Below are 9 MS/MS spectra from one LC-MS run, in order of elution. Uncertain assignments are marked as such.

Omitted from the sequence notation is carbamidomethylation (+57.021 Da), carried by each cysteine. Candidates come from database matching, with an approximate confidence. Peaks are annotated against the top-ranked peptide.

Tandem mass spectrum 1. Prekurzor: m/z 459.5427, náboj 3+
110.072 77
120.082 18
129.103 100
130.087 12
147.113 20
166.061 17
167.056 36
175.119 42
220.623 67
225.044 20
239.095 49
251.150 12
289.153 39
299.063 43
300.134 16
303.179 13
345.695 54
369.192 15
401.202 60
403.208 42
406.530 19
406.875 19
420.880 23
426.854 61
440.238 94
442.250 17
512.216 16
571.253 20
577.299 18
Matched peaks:
175.119: y1
303.179: y2
440.238: y3
220.623: y3^2+
577.299: y4
289.153: y4^2+
345.695: y5^2+
403.208: y6^2+
251.150: IH internal
110.072: H immonium
120.082: F immonium
ID: (+42.01)-SS(+79.97)FKDIHHQR (prob. 50%); (+42.01)-S(+79.97)SFKDIHHQR (prob. 45%)
The site of the modification is ambiguous.

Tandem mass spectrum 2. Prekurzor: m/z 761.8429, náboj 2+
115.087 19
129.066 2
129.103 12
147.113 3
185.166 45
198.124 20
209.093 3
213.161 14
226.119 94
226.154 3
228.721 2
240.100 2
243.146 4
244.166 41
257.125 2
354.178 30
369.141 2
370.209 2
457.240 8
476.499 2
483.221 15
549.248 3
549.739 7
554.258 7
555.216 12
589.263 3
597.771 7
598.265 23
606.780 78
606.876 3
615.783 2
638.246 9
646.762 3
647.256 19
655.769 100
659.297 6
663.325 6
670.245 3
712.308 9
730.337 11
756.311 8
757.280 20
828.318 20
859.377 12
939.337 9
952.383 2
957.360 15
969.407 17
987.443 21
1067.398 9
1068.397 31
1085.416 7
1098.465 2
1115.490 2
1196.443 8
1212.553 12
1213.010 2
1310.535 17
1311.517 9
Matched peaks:
147.113: y1
244.166: y2
555.216: y5
670.245: y6
757.280: y7
828.318: y8
957.360: y9
1085.416: y10
1310.535: y12
655.769: y12^2+
712.308: y13^2+
213.161: b2
129.103: y1-H2O
226.154: y2-H2O
370.209: y4-H3PO4
457.240: y5-H3PO4
659.297: y7-H3PO4
730.337: y8-H3PO4
859.377: y9-H3PO4
987.443: y10-H3PO4
1067.398: y10-H2O
1068.397: y10-NH3
1115.490: y11-H3PO4
1196.443: y11-NH3
1212.553: y12-H3PO4
606.780: y12-H3PO4^2+
646.762: y12-H2O^2+
647.256: y12-NH3^2+
663.325: y13-H3PO4^2+
185.166: a2
198.124: PQ-CO internal
226.119: PQ internal
257.125: QQ internal
354.178: PQQ internal
483.221: PQQE internal
554.258: PQQEA internal
ID: VLPQQEASDSGS(+79.97)PK (prob. 90%); VLPQQEASDS(+79.97)GSPK (prob. 10%)
The site of the modification is ambiguous.
Calculated monoisotopic mass: 1521.6712 Da | Error: +0.0 ppm

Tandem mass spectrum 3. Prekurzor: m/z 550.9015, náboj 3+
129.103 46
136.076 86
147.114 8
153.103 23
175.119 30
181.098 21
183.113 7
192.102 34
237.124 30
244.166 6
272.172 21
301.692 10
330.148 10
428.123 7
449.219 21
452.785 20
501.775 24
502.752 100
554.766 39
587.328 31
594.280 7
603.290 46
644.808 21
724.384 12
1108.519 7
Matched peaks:
175.119: y1
587.328: y6
724.384: y7
1108.519: y11
554.766: y11^2+
603.290: y12^2+
594.280: y12-H2O^2+
644.808: y13-H3PO4^2+
428.123: b3-H2O
237.124: a2
136.076: Y immonium
ID: YTT(+79.97)PPDGDHGNAAVR (prob. 80%); Y(+79.97)TTPPDGDHGNAAVR (prob. 5%); anything else (prob. 15%)
The site of the modification is ambiguous.

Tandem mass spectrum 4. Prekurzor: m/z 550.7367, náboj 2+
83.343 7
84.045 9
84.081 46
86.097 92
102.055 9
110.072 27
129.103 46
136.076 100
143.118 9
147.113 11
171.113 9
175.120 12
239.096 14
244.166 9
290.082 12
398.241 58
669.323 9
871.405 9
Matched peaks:
147.113: y1
244.166: y2
398.241: y4
171.113: b2
129.103: y1-H2O
669.323: y7-H3PO4
143.118: a2
84.081: K-NH3 immonium
86.097: L/I immonium
136.076: Y immonium
ID: LGYS(+79.97)SDPGPK (prob. 65%); LGYSS(+79.97)DPGPK (prob. 30%)
The site of the modification is ambiguous.

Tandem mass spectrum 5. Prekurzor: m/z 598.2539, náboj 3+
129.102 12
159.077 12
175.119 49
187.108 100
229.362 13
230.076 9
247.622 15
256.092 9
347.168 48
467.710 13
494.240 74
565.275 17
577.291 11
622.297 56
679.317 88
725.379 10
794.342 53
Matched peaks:
175.119: y1
347.168: y3
494.240: y4
247.622: y4^2+
565.275: y5
622.297: y6
679.317: y7
794.342: y8
467.710: y10-H2O^2+
159.077: TG internal
230.076: DGG internal
ID: ISRDS(+79.97)TTGTDGGAFGDR (prob. 25%); IS(+79.97)RDSTTGTDGGAFGDR (prob. 25%); ISRDSTT(+79.97)GTDGGAFGDR (prob. 15%); ISRDST(+79.97)TGTDGGAFGDR (prob. 15%); anything else (prob. 20%)
The site of the modification is ambiguous.

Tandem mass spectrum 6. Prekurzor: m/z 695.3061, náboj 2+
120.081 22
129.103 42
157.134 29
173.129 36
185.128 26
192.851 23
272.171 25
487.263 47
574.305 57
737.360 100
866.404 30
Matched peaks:
272.171: y2
487.263: y5
574.305: y6
737.360: y7
866.404: y8
185.128: b2
157.134: a2
ID: LATS(+79.97)AEYSGSAPR (prob. 60%); LAT(+79.97)SAEYSGSAPR (prob. 40%)
The site of the modification is ambiguous.

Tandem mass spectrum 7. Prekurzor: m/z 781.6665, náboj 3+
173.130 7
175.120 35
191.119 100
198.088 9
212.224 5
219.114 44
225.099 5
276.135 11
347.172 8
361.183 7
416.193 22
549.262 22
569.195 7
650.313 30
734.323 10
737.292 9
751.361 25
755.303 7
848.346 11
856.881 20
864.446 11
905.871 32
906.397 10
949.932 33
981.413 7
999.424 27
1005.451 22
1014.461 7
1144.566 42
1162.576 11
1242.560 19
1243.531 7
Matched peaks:
175.120: y1
361.183: y3
549.262: y5
650.313: y6
751.361: y7
864.446: y8
905.871: y16^2+
219.114: b2
347.172: b3
1144.566: y11-H3PO4
856.881: y16-H3PO4^2+
949.932: y18-H3PO4^2+
416.193: b4-H2O
191.119: a2
225.099: SH internal
276.135: FQ internal
ID: AFQSVNDDSHPNS(+79.97)LTTSTADR (prob. 90%); AFQSVNDDS(+79.97)HPNSLTTSTADR (prob. 10%)
The site of the modification is ambiguous.
Calculated monoisotopic mass: 2341.9812 Da | Error: -1.5 ppm

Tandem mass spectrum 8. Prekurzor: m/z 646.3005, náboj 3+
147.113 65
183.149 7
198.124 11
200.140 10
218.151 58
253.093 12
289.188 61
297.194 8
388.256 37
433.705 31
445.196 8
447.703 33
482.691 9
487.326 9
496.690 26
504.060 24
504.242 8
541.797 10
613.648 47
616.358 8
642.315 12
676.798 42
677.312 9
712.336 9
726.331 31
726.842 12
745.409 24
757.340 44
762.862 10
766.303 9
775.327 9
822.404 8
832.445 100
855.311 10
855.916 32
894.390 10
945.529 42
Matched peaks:
147.113: y1
218.151: y2
289.188: y3
388.256: y4
487.326: y5
745.409: y7
832.445: y8
945.529: y9
541.797: y10^2+
855.311: b7
496.690: b8^2+
775.327: b13^2+
200.140: y2-H2O
762.862: y14-H2O^2+
855.916: y16-H3PO4^2+
198.124: b2-H3PO4
297.194: b3-H3PO4
642.315: b6-H3PO4
757.340: b7-H3PO4
894.390: b8-H3PO4
447.703: b8-H3PO4^2+
504.242: b9-H3PO4^2+
676.798: b12-H3PO4^2+
726.331: b13-H3PO4^2+
613.648: parent-H3PO4^3+
253.093: DH internal
445.196: VETD internal
ID: KS(+79.97)VETDDHLSEEVVAAK (prob. 60%); KSVET(+79.97)DDHLSEEVVAAK (prob. 40%)
The site of the modification is ambiguous.

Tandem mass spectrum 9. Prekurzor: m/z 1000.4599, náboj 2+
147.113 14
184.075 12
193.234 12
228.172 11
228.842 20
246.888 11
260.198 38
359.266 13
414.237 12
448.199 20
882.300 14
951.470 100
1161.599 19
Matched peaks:
147.113: y1
260.198: y2
359.266: y3
1161.599: y11
228.172: b2
414.237: b4
951.470: parent-H3PO4^2+
ID: VKADS(+79.97)EEAESEGTVEVLK (prob. 75%); VKADSEEAES(+79.97)EGTVEVLK (prob. 10%); anything else (prob. 15%)
The site of the modification is ambiguous.

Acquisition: The sample comes from Caenorhabditis elegans. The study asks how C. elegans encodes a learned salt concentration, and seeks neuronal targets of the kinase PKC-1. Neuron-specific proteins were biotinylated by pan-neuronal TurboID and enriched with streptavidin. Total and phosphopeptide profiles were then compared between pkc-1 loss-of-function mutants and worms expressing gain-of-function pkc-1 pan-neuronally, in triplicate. Experimental condition: material: whole animals, neuronal proteins labelled by TurboID; genotype: pan-neuronal pkc-1(A160E) gain of function; pan-neuronal TurboID; time: young adult; extract: streptavidin-enriched proteins, phosphopeptides. The protein sample was treated with trypsin for digestion. The instrument in this experiment was Q Exactive HF; ions were fragmented by HCD.